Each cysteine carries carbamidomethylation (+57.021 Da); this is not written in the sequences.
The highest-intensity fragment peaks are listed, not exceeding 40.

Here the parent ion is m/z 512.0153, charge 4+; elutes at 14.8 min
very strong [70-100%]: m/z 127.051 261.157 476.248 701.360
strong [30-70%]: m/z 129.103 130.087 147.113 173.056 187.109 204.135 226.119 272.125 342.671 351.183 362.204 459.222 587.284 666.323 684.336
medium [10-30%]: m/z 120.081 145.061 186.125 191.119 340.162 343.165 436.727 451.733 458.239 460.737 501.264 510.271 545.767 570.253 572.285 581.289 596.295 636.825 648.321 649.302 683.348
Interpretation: GDVAFVK[Hex]HQTVPQNTGGK, more likely than not, 70%
Precursor neutral mass: 2044.032 Da
Peak labels:
y7+: 701.360
y3+: 261.157
y5+: 476.248
y6-NH3+: 587.284
y4+: 362.204
y7-NH3+: 684.336
internal PQ: 226.119
y1-H2O+: 129.103
b3+: 272.125
y2+: 204.135
y2-NH3+: 187.109
y1+: 147.113
b2+: 173.056
y5-NH3+: 459.222
y7++: 351.183
y7-NH3++: 342.671
y1-NH3+: 130.087
y7-H2O+: 683.348
b4+: 343.165
a2+: 145.061
Imm-F: 120.081
y5-H2O+: 458.239
internal PQN: 340.162
y2-H2O+: 186.125

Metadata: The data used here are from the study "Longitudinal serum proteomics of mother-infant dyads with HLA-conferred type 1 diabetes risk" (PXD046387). The sample derives from Homo sapiens. Sample conditions: material: serum; clinical group: HLA-conferred type 1 diabetes risk. Proteins were proteolysed with trypsin. Spectra were acquired by HCD fragmentation; the instrument was Q Exactive HF.